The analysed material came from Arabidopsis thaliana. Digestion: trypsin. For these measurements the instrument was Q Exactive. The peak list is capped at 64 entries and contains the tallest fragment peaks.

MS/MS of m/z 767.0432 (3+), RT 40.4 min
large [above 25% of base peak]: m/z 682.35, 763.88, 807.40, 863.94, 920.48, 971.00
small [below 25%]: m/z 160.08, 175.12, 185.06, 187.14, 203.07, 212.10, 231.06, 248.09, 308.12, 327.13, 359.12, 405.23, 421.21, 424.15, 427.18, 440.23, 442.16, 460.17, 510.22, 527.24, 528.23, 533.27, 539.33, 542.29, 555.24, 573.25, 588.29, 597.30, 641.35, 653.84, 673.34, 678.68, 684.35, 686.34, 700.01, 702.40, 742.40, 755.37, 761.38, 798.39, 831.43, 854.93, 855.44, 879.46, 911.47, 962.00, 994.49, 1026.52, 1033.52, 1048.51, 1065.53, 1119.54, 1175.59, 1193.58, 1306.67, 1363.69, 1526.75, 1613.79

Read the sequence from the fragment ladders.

The precursor ion (m/z 767.0432, charge 3+) has a neutral mass of 2298.108 Da.

In the y series, reading runs from the C-terminus and begins at water plus a proton (19.018):
y1 175.12: +156.10 = R
y3 405.23: +230.11 = maybe E + T, or M + V; order not shown
y4 542.29: +137.06 = H
y5 641.35: +99.06 = V
y6 742.40: +101.05 = T
y7 879.46: +137.06 = H
y8 994.49: +115.03 = D
y9 1065.53: +71.04 = A
y10 1193.58: +128.05 = Q
y11 1306.67: +113.09 = L/I
y12 1363.69: +57.02 = G
y13 1526.75: +163.06 = Y
y14 1613.79: +87.04 = S
The gap from the last y ion to the whole peptide (MH+) is 685.33, which corresponds to an open gap

b series, read from the N-terminus, starting from a proton (1.007):
b2 231.06: +230.05 = tentatively D + D
b3 359.12: +128.06 = Q
b4 460.17: +101.05 = T
b5 573.25: +113.08 = L/I
b6 686.34: +113.09 = L/I

Together the steps give [230.05]QTLLSYGLQADHTVH[230.11]R, with each open stretch written as its mass. Read L as L or I.

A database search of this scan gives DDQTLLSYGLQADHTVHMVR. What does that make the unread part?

DD weighs 230.054, for the gap of 230.05.
MV weighs 230.109, for the gap of 230.11.
Calculated mass 2298.106 Da; observed 2298.108 Da.

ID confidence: 0.99
Identified fragments: [(175.12, "y1"), (405.23, "y3"), (542.29, "y4"), (641.35, "y5"), (742.40, "y6"), (879.46, "y7"), (440.23, "y7²⁺"), (994.49, "y8"), (1065.53, "y9"), (533.27, "y9²⁺"), (1193.58, "y10"), (597.30, "y10²⁺"), (1306.67, "y11"), (653.84, "y11²⁺"), (1363.69, "y12"), (682.35, "y12²⁺"), (1526.75, "y13"), (763.88, "y13²⁺"), (1613.79, "y14"), (807.40, "y14²⁺"), (863.94, "y15²⁺"), (920.48, "y16²⁺"), (971.00, "y17²⁺"), (231.06, "b2"), (359.12, "b3"), (460.17, "b4"), (573.25, "b5"), (686.34, "b6"), (588.29, "y10-H2O²⁺"), (673.34, "y12-H2O²⁺"), (798.39, "y14-H2O²⁺"), (854.93, "y15-H2O²⁺"), (962.00, "y17-H2O²⁺"), (1026.52, "y18-NH3²⁺"), (442.16, "b4-H2O"), (555.24, "b5-H2O"), (203.07, "a2"), (308.12, "internal-SYG"), (421.21, "internal-LSYG"), (855.44, "y15-H2O²⁺ iso1")]